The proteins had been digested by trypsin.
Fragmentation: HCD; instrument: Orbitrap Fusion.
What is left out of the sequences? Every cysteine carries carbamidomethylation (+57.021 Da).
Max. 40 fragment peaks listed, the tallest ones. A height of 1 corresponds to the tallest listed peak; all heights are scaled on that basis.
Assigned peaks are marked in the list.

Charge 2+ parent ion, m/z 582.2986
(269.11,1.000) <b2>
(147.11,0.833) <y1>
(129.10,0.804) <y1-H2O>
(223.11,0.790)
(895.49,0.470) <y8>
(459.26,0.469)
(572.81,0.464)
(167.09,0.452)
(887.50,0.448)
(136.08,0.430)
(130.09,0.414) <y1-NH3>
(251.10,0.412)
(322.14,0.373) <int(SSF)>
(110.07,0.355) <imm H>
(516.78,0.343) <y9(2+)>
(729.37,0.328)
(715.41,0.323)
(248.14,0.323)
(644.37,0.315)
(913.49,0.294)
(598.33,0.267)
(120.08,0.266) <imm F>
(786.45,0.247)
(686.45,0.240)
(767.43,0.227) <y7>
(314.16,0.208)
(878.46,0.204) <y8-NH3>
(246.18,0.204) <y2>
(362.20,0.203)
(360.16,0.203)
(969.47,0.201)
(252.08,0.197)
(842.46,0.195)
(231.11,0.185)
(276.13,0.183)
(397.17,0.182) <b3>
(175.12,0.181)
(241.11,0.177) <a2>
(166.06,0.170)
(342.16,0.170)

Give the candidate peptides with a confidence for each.
  MHQSSFSIVK (prob. 0.99)

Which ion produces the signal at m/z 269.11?
That peak, m/z 269.11, is b2: the first 2 residues (MH), charge 1+.

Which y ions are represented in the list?
y1, y2, y7, y8 and y9.

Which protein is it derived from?
Uncharacterized protein (SMUL_2579, A0AA86AMZ6, Sulfurospirillum multivorans), residues 26 to 35.